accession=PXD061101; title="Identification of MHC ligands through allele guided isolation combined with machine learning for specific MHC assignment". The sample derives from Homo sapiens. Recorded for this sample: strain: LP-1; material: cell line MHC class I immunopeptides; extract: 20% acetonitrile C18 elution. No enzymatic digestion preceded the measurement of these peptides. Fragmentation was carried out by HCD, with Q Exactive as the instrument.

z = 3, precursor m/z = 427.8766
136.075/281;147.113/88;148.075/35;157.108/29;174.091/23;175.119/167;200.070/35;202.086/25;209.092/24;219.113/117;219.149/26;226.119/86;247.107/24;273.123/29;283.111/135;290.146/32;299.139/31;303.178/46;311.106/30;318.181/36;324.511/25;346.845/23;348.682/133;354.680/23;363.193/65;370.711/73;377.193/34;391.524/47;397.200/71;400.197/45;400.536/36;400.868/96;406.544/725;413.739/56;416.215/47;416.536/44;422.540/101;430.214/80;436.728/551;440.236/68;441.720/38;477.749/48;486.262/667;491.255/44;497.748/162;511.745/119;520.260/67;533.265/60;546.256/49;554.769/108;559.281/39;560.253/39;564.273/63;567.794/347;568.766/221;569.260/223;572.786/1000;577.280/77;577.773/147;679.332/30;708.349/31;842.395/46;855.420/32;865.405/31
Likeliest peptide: M[+15.9949]YVFREHQR - firm, 99%
Modifications: oxidation on M1 | Elemental formula: C56H84N18O15S | Intensity explained: 45% | Bonds covered: 7 of 8 | From protein: Intercellular adhesion molecule 3 (ICAM3, P32942) | Residues: 507-515 | Organism: Homo sapiens | Observed mass: 1280.608 Da | Residues whose order the peaks leave open: R5-E6
Fragment annotation:
136.075/281 [immonium Y];147.113/88 [n/a];148.075/35 [n/a];157.108/29 [y1-H2O+];174.091/23 [n/a];175.119/167 [y1+];200.070/35 [n/a];202.086/25 [n/a];209.092/24 [n/a];219.113/117 [n/a];219.149/26 [n/a];226.119/86 [n/a];247.107/24 [b2-CH4SO+];273.123/29 [n/a];283.111/135 [a2+];290.146/32 [n/a];299.139/31 [n/a];303.178/46 [y2+];311.106/30 [b2+];318.181/36 [n/a];324.511/25 [y7+++];346.845/23 [n/a];348.682/133 [n/a];354.680/23 [y5-NH3++];363.193/65 [y5++];370.711/73 [n/a];377.193/34 [n/a];391.524/47 [n/a];397.200/71 [n/a];400.197/45 [n/a];400.536/36 [n/a];400.868/96 [n/a];406.544/725 [prec-CH4SO+++];413.739/56 [n/a];416.215/47 [n/a];416.536/44 [n/a];422.540/101 [n/a];430.214/80 [n/a];436.728/551 [y6++];440.236/68 [y3+];441.720/38 [n/a];477.749/48 [y7-NH3++];486.262/667 [y7++];491.255/44 [n/a];497.748/162 [n/a];511.745/119 [n/a];520.260/67 [n/a];533.265/60 [n/a];546.256/49 [n/a];554.769/108 [n/a];559.281/39 [y8-NH3++];560.253/39 [n/a];564.273/63 [n/a];567.794/347 [y8++];568.766/221 [n/a];569.260/223 [n/a];572.786/1000 [n/a];577.280/77 [n/a];577.773/147 [n/a];679.332/30 [n/a];708.349/31 [y5-NH3+];842.395/46 [n/a];855.420/32 [y6-NH3+];865.405/31 [n/a]